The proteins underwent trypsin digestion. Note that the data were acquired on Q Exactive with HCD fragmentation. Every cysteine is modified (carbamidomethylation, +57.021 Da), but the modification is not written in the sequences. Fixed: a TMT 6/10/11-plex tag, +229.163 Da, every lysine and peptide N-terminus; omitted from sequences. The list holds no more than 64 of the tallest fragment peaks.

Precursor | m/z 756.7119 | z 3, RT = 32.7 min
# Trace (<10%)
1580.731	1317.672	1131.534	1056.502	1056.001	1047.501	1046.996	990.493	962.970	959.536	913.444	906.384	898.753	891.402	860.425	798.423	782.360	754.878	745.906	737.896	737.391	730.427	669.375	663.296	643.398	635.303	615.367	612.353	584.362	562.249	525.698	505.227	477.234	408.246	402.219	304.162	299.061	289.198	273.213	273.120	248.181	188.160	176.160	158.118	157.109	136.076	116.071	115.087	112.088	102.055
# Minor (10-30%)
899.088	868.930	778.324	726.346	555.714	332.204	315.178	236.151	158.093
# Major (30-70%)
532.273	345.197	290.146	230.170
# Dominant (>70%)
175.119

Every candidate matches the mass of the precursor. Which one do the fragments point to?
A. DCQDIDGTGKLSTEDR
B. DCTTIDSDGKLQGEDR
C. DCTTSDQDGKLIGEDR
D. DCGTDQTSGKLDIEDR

(D)
Matched b and y ions per candidate: 5 for A, 5 for B, 6 for C and 13 for D.

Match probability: 99%
Peaks accounted for:
  102.055 imm(E)
  112.088 imm(R-NH3)
  157.109 y1-H2O
  158.093 y1-NH3
  175.119 y1
  230.170 intact tag
  273.120 y2-NH3
  290.146 y2
  345.197 b1
  477.234 a2
  505.227 b2
  532.273 y4
  562.249 b3
  635.303 a4
  643.398 internal GKLD
  663.296 b4
  737.391 y11-NH3++
  737.896 y11-NH3++ M+1
  745.906 y11++
  754.878 b10++
  778.324 b5
  860.425 b12-NH3++
  868.930 b12++
  906.384 b6
  1047.501 b15++